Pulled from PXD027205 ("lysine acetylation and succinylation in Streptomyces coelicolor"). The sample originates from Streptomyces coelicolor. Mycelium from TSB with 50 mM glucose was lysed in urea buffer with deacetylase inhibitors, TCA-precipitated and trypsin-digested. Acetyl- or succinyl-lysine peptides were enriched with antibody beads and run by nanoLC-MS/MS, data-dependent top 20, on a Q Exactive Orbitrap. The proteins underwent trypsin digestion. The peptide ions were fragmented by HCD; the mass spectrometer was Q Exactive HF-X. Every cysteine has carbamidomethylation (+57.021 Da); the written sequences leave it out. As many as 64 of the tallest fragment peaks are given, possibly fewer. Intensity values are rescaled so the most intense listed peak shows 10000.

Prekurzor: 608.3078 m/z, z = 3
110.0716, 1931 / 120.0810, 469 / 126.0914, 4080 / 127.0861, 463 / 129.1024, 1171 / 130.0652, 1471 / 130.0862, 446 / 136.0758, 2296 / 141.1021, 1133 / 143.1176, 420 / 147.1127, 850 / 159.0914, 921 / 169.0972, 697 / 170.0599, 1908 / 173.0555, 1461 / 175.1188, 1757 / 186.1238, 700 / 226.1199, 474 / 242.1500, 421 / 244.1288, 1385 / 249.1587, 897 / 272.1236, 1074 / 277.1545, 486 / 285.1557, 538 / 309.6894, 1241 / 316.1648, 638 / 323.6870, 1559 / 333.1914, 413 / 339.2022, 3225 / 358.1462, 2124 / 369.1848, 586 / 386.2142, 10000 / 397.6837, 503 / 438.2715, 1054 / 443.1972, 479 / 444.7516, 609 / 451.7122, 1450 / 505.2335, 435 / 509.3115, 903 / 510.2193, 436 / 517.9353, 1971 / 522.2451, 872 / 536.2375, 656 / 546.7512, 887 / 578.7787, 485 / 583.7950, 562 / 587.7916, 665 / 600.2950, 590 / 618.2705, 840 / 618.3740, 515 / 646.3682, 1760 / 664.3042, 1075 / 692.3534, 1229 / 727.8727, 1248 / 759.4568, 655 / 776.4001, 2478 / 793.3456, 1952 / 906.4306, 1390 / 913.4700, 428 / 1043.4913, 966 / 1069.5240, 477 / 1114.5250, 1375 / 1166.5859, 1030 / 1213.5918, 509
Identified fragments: {"y1": 175.1188, "y3": 386.2142, "y5": 664.3042, "y6": 793.3456, "y7": 906.4306, "y8": 1043.4913, "y8²⁺": 522.2451, "y9": 1114.5250, "y10": 1213.5918, "y11²⁺": 692.3534, "y12²⁺": 727.8727, "y13²⁺": 776.4001, "y13³⁺": 517.9353, "b2": 173.0555, "b3": 272.1236, "y3-NH3": 369.1848, "a3": 244.1288, "int(PA-CO)": 141.1021, "int(PA)": 169.0972, "int(AK(ac))": 242.1500, "int(PAK(ac))": 339.2022, "int(VPAK(ac))": 438.2715, "int(PAK(ac)VA)": 509.3115, "int(PAK(ac)VAH)": 646.3682, "imm. H": 110.0716, "imm. K(ac)-NH3": 126.0914, "imm. Y": 136.0758, "imm. K(ac)": 143.1176}
Interpretation: DGVPAK(ac)VAHIEYDPNR
Confidence: 99%
PTMs: acetylation on K6; Theoretical neutral mass: 1821.9010 Da; Precursor error: +0.3 ppm; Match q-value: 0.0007; Protein's organism: Streptomyces coelicolor; Measured neutral mass: 1821.902 Da; Order taken from the database: D1-G2, Y12-D13, P14-N15